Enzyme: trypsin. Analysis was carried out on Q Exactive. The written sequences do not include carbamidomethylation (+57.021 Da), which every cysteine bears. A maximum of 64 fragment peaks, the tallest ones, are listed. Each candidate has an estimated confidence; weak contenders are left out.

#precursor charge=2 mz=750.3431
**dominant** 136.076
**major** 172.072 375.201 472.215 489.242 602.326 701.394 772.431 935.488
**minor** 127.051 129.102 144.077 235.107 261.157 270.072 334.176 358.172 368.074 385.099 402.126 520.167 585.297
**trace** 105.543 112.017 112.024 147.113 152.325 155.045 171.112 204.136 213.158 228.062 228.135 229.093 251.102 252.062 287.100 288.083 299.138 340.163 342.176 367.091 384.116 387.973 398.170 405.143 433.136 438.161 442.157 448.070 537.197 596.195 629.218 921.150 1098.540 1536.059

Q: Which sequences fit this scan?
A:
- NGDDYYAVINNGGK: 99%

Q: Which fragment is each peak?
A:
m/z 147.113: y1
m/z 204.136: y2
m/z 261.157: y3
m/z 375.201: y4
m/z 489.242: y5
m/z 602.326: y6
m/z 701.394: y7
m/z 772.431: y8
m/z 935.488: y9
m/z 172.072: b2
m/z 287.100: b3
m/z 402.126: b4
m/z 129.102: y1-18
m/z 358.172: y4-17
m/z 472.215: y5-17
m/z 585.297: y6-17
m/z 155.045: b2-17
m/z 270.072: b3-17
m/z 384.116: b4-18
m/z 385.099: b4-17
m/z 144.077: a2
m/z 171.112: AV internal
m/z 213.158: VI internal
m/z 228.135: IN internal
m/z 229.093: NN internal
m/z 235.107: YA internal
m/z 288.083: GDD internal
m/z 334.176: YAV internal
m/z 342.176: INN internal
m/z 398.170: YYA internal
m/z 136.076: Y immonium

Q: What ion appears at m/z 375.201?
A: m/z: 375.201 | Ion: y4 | Description: the last 4 residues (NGGK), charge 1+